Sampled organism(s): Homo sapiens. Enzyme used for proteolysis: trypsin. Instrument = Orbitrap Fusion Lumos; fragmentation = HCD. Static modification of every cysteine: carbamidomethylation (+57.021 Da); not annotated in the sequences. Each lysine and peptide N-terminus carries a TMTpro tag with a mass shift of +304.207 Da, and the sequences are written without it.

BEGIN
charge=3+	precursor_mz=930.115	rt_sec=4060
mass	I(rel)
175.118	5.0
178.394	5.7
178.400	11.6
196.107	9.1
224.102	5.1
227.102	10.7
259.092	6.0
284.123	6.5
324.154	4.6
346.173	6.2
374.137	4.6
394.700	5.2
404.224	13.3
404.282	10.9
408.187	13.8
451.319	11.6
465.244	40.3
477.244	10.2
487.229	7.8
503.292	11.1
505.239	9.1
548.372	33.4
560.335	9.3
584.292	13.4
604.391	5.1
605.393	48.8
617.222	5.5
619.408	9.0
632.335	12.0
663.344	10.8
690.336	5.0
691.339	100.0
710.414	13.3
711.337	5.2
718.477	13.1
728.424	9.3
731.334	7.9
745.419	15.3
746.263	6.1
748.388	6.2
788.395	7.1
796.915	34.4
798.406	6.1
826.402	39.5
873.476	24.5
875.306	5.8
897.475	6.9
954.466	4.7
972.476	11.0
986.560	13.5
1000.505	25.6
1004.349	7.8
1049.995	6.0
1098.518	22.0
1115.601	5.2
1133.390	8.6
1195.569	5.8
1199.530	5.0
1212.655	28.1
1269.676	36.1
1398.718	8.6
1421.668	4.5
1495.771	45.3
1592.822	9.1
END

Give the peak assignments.
y1+ 175.118
internal PE 227.102
internal PEG 284.123
internal PEP 324.154
y3+ 404.224
b1+ 465.244
y4+ 503.292
y5+ 632.335
a3+ 663.344
b3+ 691.339
y6+ 745.419
y13++ 748.388
b4+ 788.395
y14++ 796.915
y7+ 873.476
b6-H2O+ 954.466
b6+ 972.476
y8+ 986.560
y19-H3PO4++ 1000.505
b8-H3PO4+ 1098.518
y9+ 1115.601
b9-H3PO4+ 1195.569
y10+ 1212.655
y11+ 1269.676
y12+ 1398.718
b11-H3PO4+ 1421.668
y13+ 1495.771
y14+ 1592.822

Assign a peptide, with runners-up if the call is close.
1. CPEPPSGS(+79.97)PPEGPEIQLEVTQR (very likely, 95%)

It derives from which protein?
Pericentrin (PCNT, O95613), residues 1625 to 1646.

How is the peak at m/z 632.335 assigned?
The ion observed at m/z 632.335 is y5+. It represents the last 5 residues (EVTQR), charge 1+.

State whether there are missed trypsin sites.
Count: 0.

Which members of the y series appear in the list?
y1, y3, y4, y5, y6, y7, y8, y9, y10, y11, y12, y13 and y14.